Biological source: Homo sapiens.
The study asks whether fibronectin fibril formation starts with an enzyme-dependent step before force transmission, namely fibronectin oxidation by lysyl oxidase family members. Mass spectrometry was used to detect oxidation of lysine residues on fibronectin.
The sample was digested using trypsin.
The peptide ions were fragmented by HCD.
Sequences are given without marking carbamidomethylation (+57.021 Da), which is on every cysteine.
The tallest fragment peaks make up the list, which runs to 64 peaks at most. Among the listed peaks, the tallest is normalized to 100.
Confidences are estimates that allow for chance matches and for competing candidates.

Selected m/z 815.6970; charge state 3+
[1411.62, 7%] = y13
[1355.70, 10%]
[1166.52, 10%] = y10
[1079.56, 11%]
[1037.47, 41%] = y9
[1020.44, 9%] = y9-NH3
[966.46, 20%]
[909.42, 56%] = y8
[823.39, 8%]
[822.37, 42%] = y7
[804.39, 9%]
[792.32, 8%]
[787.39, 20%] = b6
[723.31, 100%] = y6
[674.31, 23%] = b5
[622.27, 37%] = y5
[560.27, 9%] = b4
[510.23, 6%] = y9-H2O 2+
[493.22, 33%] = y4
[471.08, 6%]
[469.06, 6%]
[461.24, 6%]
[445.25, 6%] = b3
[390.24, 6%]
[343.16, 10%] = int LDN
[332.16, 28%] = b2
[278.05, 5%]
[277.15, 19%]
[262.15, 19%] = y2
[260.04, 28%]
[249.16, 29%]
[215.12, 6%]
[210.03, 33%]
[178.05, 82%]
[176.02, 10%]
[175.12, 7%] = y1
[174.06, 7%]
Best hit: IW(diox)LDNLSCSGTEQSVTECASR
Certainty: 90%
Other contenders: none found
Modifications: dioxidation on W2
Formula: C98H157N29O40S2
Calculated mass: 2444.0584 Da
Precursor mass error: +4.4 ppm
Intensity explained: 60%
Cleavages seen: 15 of 20
Protein's organism: Homo sapiens